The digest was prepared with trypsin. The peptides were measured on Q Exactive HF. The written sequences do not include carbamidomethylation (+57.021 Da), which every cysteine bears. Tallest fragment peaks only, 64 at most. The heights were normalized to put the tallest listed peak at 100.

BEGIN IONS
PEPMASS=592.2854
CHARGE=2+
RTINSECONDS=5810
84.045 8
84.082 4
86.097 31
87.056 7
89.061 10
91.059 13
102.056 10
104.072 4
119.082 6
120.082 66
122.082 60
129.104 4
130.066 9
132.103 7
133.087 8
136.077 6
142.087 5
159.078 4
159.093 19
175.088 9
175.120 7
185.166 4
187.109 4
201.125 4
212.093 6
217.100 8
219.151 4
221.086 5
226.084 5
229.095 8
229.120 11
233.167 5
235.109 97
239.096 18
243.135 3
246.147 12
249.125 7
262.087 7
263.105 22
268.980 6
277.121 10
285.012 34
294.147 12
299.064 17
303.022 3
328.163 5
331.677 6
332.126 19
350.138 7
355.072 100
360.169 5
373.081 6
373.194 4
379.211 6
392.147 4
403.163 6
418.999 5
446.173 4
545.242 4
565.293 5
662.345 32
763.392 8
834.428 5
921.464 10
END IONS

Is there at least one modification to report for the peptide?
No reportable modification.

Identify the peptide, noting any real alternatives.
DFSATPWGFR
How sure: 99%

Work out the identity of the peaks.
120.082	imm(F)
159.093	imm(W)
175.120	y1
235.109	a2
263.105	b2
331.677	y5++
332.126	b3-H2O
350.138	b3
373.194	y6-H2O++
379.211	y3
403.163	b4-H2O
565.293	y4
662.345	y5
763.392	y6
834.428	y7
921.464	y8

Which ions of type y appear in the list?
y1, y3, y4, y5, y6, y7 and y8.

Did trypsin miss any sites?
None present.

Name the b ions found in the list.
b2 and b3.

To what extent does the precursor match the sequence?
Theoretical m/z = 592.2802, thus error = +8.8 ppm.